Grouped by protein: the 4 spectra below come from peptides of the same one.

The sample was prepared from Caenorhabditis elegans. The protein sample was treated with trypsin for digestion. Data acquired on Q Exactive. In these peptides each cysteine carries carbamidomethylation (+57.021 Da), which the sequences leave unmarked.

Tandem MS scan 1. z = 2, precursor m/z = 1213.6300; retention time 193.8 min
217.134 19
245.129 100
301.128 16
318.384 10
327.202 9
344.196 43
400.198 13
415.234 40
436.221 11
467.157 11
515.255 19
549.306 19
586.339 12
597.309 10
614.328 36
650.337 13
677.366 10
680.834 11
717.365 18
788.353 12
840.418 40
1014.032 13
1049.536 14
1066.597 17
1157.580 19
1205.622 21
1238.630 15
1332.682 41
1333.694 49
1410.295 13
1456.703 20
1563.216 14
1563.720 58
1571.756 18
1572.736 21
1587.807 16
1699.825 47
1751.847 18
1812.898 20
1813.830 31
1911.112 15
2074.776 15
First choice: ITWNVIKDSMGDLIYQLSAMK - almost certain
Assigned peaks: y15 at 1699.83, y7 at 840.42, b5 at 614.33, y13 at 1456.70, y16 at 1812.90, b4 at 515.26, y5 at 549.31, y14 at 1571.76, y9 at 1066.60, y11 at 1238.63, WNV internal at 400.20, b12^2 at 680.83, y4 at 436.22, y6 at 677.37, b5-NH3 at 597.31, NVI internal at 327.20

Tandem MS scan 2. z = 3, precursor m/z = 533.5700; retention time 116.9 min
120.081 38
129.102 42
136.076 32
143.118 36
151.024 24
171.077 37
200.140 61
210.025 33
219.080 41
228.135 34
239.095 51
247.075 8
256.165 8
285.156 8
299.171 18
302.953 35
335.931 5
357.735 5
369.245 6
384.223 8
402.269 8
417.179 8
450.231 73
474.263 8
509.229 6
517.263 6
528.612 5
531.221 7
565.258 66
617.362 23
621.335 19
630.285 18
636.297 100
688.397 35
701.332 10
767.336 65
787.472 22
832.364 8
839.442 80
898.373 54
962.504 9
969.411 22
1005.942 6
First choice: DMGLNVAMMADSTSR - almost certain
Assigned peaks: y6 at 636.30, y4 at 450.23, y5 at 565.26, y7 at 767.34, LN-CO internal at 200.14, y8 at 898.37, a2 at 219.08, LN internal at 228.14, y9 at 969.41, b6 at 630.29, b7 at 701.33, b2 at 247.08, b8 at 832.36, b4 at 417.18, GLN internal at 285.16, GLNV internal at 384.22, b5 at 531.22
Probably mixed in: GLSATDLGVVASQAALK, charge 3, m/z 534.30; its peaks: y4 at 402.27, y6 at 617.36, y7 at 688.40, y8 at 787.47

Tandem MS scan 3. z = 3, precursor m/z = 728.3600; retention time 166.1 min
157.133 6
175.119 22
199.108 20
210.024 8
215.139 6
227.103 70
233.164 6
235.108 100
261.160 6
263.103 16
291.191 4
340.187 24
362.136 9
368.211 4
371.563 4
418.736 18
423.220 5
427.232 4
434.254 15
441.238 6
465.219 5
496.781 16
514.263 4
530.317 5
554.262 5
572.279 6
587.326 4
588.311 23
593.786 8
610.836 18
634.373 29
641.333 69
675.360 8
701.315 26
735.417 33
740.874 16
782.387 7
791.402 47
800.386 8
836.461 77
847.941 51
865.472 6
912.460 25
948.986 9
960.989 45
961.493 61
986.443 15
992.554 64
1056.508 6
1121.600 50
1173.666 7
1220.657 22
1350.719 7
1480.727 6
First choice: DFPELTMEVEGVTTSIMKR - almost certain
Assigned peaks: a2 at 235.11, y7 at 836.46, PE internal at 227.10, y9 at 992.55, y17^2 M+1 at 961.49, y15^2 at 847.94, y10 at 1121.60, y14^2 at 791.40, y17^2 at 960.99, y6 at 735.42, y5 at 634.37, PELTME internal at 701.32, y16^2 at 912.46, PEL internal at 340.19, y11 at 1220.66, y1 at 175.12, PE-CO internal at 199.11, y11^2 at 610.84, y7^2 at 418.74, y13^2 at 740.87, b2 at 263.10, y9^2 at 496.78, y3 at 434.25, TME internal at 362.14, y12^2 at 675.36, y14-H2O^2 at 782.39, LT internal at 215.14, y13 at 1480.73, y4-NH3 at 530.32, y6^2 at 368.21

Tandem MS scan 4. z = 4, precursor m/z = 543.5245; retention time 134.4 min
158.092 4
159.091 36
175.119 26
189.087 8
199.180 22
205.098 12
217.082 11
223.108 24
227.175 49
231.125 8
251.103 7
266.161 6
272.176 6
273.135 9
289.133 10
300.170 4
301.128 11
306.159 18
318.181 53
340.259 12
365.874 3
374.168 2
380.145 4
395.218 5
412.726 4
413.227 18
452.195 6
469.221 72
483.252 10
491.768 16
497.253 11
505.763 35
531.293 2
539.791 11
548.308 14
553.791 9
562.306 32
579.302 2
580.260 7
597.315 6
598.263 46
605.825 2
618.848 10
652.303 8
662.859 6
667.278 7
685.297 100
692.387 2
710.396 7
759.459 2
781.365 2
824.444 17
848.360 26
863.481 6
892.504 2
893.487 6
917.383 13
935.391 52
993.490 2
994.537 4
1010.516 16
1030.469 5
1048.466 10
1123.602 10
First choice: KHFPSINWLISYSEYMR - almost certain
Assigned peaks: y5 at 685.30, y3 at 469.22, y7 at 935.39, LI internal at 227.18, y4 at 598.26, imm. W at 159.09, b8^2 at 505.76, b9^2 at 562.31, y1 at 175.12, y6 at 848.36, SY-CO internal at 223.11, LI-CO internal at 199.18, y2 at 306.16, b3 at 413.23, b7 at 824.44, b8 at 1010.52, y7-H2O at 917.38, NW internal at 301.13, SE internal at 217.08, b8-NH3^2 at 497.25, y2-NH3 at 289.13, b9 at 1123.60, b10^2 at 618.85, y8 at 1048.47, NW-CO internal at 273.14, b9-NH3^2 at 553.79, SE-CO internal at 189.09, b6 at 710.40, SY internal at 251.10, y4-H2O at 580.26, y3-NH3 at 452.20, b5 at 597.32, WL-CO internal at 272.18, b2 at 266.16, y8-H2O at 1030.47, b3-H2O at 395.22, WL internal at 300.17, b7^2 at 412.73, y1-NH3 at 158.09, YSE internal at 380.15, b6-H2O at 692.39, b8-NH3 at 993.49, b5-H2O at 579.30

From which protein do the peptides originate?
V-type proton ATPase catalytic subunit A (vha-13, Q9XW92).

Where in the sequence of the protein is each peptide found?
DFPELTMEVEGVTTSIMKR (279-297), DMGLNVAMMADSTSR (328-342), KHFPSINWLISYSEYMR (432-448), ITWNVIKDSMGDLIYQLSAMK (554-574).

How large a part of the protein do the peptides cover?
Out of 606 residues, 72; that is 12%.